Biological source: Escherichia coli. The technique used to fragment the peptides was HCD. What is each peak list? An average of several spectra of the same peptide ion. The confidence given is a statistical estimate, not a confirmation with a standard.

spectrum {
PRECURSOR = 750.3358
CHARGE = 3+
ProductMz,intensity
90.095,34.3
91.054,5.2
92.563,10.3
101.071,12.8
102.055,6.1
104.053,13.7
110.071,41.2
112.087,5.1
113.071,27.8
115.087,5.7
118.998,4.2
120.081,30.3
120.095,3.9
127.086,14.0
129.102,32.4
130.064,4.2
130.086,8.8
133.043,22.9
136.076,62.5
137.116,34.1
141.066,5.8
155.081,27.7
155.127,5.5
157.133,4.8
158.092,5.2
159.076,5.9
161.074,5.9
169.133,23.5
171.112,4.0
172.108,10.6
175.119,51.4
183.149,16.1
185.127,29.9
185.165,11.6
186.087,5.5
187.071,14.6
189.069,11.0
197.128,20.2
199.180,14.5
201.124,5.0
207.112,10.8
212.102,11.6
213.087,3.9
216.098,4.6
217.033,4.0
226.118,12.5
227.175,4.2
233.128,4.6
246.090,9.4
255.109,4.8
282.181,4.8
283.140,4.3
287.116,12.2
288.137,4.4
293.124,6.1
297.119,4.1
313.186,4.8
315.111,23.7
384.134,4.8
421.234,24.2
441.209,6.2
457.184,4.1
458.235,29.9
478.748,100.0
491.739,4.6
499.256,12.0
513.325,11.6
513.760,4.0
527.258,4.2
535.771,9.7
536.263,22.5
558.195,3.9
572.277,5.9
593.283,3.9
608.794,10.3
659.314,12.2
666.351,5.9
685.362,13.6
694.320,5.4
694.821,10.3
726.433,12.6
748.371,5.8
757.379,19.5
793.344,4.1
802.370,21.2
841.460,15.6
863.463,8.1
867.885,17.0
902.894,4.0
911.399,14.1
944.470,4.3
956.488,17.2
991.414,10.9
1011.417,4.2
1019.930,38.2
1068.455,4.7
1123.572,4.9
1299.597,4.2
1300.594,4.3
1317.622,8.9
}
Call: LPGC[Carbamidomethyl]SMCLAMNN[Deamidated]DRLNPGER
Conf.: fairly confident, 95%
Formula: C89H149N29O31S4
Calculated monoisotopic mass: 2247.9857 Da
Intensity explained: 39%
Backbone bonds with an ion: 15 of 19
Protein match: 3-isopropylmalate dehydratase large subunit (leuC, P0A6A6)
Species: Escherichia coli
Order not fixed by the main ion series: C7-L8, A9-M10, P17-E19
What each peak is: 102.06 = imm(E) | 104.05 = imm(M) | 112.09 = imm(R-17) | 133.04 = imm(C(cam)) | 158.09 = y1-17 | 175.12 = y1 | 183.15 = a2 | 288.14 = int(CLA) | 315.11 = int(PGC[Carbamidomethyl]) | 421.23 = y7^2 | 441.21 = y4-17 | 458.24 = y4 | 478.75 = y8^2 | 499.26 = int(DRLN) | 527.26 = y9-18^2 | 536.26 = y9^2 | 572.28 = y5 | 593.28 = y10^2 | 685.36 = y6 | 694.32 = y12^2 | 802.37 = y14^2 | 841.46 = y7 | 867.89 = y15^2 | 902.89 = y16-17^2 | 911.40 = y16^2 | 956.49 = y8 | 991.41 = y17^2 | 1011.42 = y18-17^2 | 1019.93 = y18^2 | 1068.46 = y19^2